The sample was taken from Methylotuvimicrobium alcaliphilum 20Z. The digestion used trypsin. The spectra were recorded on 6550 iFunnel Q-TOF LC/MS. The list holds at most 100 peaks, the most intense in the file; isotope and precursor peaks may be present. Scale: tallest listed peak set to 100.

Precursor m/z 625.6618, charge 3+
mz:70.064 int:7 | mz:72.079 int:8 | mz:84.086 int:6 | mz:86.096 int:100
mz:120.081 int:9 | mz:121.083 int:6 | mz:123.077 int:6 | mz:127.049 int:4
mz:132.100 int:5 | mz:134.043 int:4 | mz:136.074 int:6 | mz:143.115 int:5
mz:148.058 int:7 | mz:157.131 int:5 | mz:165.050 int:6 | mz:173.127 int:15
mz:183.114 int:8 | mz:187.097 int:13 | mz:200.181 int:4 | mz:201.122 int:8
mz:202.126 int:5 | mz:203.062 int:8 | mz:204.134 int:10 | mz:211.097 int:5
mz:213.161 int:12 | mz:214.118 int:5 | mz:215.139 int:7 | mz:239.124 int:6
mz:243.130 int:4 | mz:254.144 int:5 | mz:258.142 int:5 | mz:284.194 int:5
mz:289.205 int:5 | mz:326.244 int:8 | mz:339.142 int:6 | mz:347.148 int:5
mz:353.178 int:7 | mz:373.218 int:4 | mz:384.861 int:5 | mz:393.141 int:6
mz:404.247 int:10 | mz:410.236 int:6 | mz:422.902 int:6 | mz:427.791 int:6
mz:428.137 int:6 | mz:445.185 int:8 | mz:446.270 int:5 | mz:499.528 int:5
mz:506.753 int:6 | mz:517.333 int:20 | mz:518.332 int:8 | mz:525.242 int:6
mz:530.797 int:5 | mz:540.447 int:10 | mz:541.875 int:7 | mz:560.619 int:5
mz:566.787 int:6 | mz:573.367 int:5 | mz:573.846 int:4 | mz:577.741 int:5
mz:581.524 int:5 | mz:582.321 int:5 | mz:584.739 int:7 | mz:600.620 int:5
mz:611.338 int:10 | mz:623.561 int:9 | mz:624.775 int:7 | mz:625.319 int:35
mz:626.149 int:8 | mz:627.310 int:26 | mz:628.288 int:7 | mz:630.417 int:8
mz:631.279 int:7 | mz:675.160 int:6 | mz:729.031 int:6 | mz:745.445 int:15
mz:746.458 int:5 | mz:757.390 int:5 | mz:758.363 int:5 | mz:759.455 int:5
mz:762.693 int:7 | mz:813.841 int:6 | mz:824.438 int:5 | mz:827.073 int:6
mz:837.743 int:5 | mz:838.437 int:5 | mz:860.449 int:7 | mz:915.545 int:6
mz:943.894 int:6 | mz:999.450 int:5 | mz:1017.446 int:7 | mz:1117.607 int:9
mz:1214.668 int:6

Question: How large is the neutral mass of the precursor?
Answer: Neutral mass = 3 × (m/z − 1.00728) = 1873.964 Da.

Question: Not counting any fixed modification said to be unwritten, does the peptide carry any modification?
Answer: No, there is none to report.

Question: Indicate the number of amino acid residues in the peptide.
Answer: Residue count: 17.

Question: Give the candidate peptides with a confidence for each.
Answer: TVWEEISDGLDIITVGK
Reliability: very high, 99%
Alternatives: nothing close

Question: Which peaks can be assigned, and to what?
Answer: 86.096 L/I immonium, 517.333 y5, 173.127 a2, 745.445 y7, 204.134 y2, 404.247 y4, 1117.607 y11, 183.114 b2-H2O, 518.332 y5 isotope, 72.079 V immonium, 201.122 b2, 630.417 y6, 1017.446 b9, 915.545 y9, 999.450 b9-H2O, 758.363 b6, 258.142 internal TVG

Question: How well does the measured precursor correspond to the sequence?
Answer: The calculated value is m/z 625.6630, and the resulting error is -2.0 ppm.

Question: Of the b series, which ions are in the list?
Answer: b2, b6 and b9.

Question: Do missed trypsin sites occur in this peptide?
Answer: No missed cleavages.